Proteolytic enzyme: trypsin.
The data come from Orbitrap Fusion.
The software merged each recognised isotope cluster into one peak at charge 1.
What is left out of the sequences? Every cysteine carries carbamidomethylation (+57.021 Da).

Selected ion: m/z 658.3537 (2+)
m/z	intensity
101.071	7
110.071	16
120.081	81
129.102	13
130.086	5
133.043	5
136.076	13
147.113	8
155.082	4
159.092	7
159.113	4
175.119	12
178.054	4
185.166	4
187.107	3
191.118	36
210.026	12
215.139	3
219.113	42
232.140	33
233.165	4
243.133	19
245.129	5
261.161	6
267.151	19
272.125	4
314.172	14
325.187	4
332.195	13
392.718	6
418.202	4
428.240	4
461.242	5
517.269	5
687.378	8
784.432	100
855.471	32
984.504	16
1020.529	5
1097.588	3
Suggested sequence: AFLEAPGLVADGR
Confidence: 99%
Modified residues: none; Chemical formula: C59H94N16O18; Mass error: -0.3 ppm; Backbone bonds with an ion: 9 of 12; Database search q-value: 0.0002; Precursor neutral mass: 1314.693 Da; Order taken from the database: A1-F2, G7-L8, A10-D11
Interpreted peaks: 175.119: y1 +R | 232.140: y2 +G | 418.202: y4 +AD | 517.269: y5 +V | 687.378: y7 +GL | 784.432: y8 +P | 392.718: y8 2+ | 855.471: y9 +A | 428.240: y9 2+ | 984.504: y10 +E | 1097.588: y11 +L | 219.113: b2 +AF | 332.195: b3 +L | 461.242: b4 +E | 191.118: a2 | 155.082: internal PG | 215.139: internal LE-CO | 233.165: internal FL-CO | 243.133: internal LE | 261.161: internal FL | 314.172: internal LEA | 120.081: imm(F)